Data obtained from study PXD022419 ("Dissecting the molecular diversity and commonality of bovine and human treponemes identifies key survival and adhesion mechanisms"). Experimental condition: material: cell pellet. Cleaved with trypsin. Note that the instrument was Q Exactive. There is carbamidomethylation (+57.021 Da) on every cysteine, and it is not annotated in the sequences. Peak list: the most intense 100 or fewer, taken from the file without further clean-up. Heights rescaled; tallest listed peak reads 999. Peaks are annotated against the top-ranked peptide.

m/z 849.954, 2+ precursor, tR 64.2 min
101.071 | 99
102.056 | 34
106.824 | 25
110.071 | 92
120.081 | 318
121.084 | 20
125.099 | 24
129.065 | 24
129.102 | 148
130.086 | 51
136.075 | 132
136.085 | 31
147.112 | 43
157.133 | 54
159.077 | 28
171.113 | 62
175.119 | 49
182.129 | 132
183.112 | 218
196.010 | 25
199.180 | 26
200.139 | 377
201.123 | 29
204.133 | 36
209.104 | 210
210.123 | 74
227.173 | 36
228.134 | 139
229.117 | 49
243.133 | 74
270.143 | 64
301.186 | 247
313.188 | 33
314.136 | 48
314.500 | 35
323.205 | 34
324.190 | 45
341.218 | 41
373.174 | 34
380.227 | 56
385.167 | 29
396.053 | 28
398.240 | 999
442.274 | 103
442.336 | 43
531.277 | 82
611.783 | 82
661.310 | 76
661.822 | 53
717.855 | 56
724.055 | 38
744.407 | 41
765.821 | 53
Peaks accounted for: 101.071 a1; 102.056 immonium E; 120.081 immonium F; 121.084 immonium F M+1; 129.102 y1-H2O; 130.086 y1-NH3; 147.112 y1; 171.113 int(GI); 200.139 a2; 201.123 int(ID-CO); 204.133 y2; 210.123 b2-H2O; 228.134 b2; 229.117 int(ID); 243.133 int(LE); 301.186 y3; 323.205 b3-H2O; 324.190 b3-NH3; 341.218 b3; 380.227 y4-H2O; 398.240 y4; 744.407 y7
ID: QVLESGIDIFAQPPGK - 90%
Modifications: none
Chemical formula: C77H123N19O24
Calculated mass: 1697.8988 Da
Bond coverage: 7 of 15
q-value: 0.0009
Neutral mass: 1697.893 Da
Residues whose order the peaks leave open: Q1-V2, E4-I9, F10-Q12